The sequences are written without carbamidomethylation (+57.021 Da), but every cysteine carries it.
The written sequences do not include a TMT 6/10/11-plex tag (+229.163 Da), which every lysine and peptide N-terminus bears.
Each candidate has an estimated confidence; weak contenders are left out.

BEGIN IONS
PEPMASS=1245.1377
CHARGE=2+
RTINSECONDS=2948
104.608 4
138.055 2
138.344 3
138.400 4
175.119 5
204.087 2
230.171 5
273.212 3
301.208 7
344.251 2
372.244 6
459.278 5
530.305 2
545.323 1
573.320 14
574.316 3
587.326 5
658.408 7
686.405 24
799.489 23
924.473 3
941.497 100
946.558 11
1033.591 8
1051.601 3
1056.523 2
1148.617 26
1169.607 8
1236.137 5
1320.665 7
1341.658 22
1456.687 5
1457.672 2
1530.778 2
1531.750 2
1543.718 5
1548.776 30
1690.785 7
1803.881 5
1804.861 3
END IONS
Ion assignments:
175.119: y1 +R
530.305: y5
587.326: y6 +G
941.497: y9 +PWA
1056.523: y10 +D
1169.607: y11 +L
1341.658: y13 +GD
1456.687: y14 +N[Deamidated]
1543.718: y15 +S
1690.785: y16 +F
1803.881: y17 +I
301.208: b1 +A
372.244: b2 +A
459.278: b3 +S
573.320: b4 +N
686.405: b5 +I
799.489: b6 +I
946.558: b7 +F
1033.591: b8 +S
1148.617: b9 +N[Deamidated]
1320.665: b11 +GD
1548.776: b13 +LD
924.473: y9-17
1530.778: b13-18
1531.750: b13-17
273.212: a1
344.251: a2
545.323: a4
658.408: a5
1236.137: precursor-18(2+)
230.171: cleaved tag
Candidate sequences:
1) AASNIIFSN[Deamidated]GDLDPWAGGGIQR (almost certain)
Modifications: deamidation on N9
Monoisotopic mass: 2488.2549 Da
Precursor mass error: +2.4 ppm
Cleavages seen: 15 of 21
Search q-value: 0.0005
Source protein: Dipeptidyl peptidase 2 (Dpp7, Q9EPB1)
Position in protein: 416-437
Taxon: Rattus norvegicus
Order not fixed by the main ion series: G10-D11, P14-A16, G18-Q21

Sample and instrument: The sample comes from Rattus norvegicus. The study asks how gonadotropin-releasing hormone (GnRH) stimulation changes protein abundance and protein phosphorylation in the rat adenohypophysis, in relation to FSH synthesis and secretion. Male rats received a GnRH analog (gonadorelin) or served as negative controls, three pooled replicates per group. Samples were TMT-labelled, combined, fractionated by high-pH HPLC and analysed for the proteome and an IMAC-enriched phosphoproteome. Sample conditions: material: adenohypophysis; multiplexed conditions: negative control and GnRH (gonadorelin) treated. Proteins were digested with trypsin. These are HCD spectra acquired on Q Exactive HF.